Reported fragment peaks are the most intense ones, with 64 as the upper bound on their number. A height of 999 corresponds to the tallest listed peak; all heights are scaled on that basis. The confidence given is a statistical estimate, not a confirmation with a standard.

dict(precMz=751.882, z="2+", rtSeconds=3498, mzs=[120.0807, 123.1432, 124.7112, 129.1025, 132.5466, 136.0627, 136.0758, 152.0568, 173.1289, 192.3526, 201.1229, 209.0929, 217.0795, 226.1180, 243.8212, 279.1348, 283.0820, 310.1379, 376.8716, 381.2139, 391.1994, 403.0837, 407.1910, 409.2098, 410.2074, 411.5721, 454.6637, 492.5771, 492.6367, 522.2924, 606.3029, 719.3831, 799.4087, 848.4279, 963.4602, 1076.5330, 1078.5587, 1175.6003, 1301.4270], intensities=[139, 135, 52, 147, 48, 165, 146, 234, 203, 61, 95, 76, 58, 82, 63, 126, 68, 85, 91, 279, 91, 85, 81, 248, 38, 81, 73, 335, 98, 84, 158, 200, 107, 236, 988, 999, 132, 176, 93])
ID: EPTVIDEIRNGPY
Probability: 99%
Modifications: none; Explained intensity: 57%; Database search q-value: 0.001; Organism: Homo sapiens; Measured neutral mass: 1501.749 Da; Order not fixed by the main ion series: E1-T3, R9-G11, P12-Y13
Fragment matches:
1076.5330: y9
963.4602: y8
409.2098: b4-H2O
848.4279: y7
173.1289: int TV-CO
719.3831: y6
1175.6003: y10
606.3029: y5
136.0758: imm. Y
279.1348: y2
201.1229: int TV
310.1379: b3-H2O
522.2924: b5-H2O
209.0929: b2-H2O

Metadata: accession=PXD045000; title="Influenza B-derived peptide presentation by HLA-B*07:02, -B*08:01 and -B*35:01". Material from Homo sapiens was analysed. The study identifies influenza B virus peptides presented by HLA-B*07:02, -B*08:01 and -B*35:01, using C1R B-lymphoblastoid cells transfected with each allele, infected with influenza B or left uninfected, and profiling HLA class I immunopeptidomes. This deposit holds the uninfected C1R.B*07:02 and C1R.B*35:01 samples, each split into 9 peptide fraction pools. The peptides were measured without protease digestion. Recorded on Q Exactive.